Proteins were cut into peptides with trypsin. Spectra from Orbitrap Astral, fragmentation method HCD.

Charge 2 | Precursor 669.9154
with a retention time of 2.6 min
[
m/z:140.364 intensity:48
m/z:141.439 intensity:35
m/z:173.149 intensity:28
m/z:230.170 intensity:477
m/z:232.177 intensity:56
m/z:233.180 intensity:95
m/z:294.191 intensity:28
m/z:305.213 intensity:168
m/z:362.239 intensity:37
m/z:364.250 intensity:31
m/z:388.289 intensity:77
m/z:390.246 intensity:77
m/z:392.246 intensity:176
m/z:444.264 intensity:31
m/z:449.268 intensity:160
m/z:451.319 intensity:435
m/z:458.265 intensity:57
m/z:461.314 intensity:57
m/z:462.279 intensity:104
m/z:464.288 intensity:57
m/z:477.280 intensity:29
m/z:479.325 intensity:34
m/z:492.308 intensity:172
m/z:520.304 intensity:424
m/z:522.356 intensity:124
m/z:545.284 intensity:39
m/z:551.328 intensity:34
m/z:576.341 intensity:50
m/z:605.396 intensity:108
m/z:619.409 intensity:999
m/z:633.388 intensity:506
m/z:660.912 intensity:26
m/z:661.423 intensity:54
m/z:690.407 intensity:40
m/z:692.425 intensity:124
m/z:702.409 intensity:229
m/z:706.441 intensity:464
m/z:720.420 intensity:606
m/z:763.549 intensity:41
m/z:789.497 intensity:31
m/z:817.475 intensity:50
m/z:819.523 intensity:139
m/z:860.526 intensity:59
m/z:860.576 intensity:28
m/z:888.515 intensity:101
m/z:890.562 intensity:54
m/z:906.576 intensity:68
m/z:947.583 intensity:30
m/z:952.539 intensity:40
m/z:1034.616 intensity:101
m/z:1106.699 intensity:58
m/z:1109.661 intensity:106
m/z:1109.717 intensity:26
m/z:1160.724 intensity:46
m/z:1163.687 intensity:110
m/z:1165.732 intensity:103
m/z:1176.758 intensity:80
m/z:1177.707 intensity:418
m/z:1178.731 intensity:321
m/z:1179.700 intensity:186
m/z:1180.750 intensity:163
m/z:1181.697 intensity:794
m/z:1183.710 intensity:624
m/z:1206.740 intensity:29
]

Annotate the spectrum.
305.213,cleaved tag
364.250,a(1)
392.246,b(1)
449.268,b(2)
451.319,y(1)
492.308,a(3)
520.304,b(3)
522.356,y(2)
605.396,a(4)
619.409,y(3)
633.388,b(4)
660.912,p-H2O++
692.425,a(5)
702.409,b(5)-H2O
706.441,y(4)
720.420,b(5)
817.475,b(6)
819.523,y(5)
888.515,b(7)
890.562,y(6)
947.583,y(7)

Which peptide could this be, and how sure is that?
[+304.2071]-SGALSPAK[+304.2071] - 99%

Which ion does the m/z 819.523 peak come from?
For m/z 819.523, the assignment is y(5): the last 5 residues (LSPAK), charge 1+.

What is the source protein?
Gap junction alpha-1 protein (GJA1, P17302), residues 251 to 258.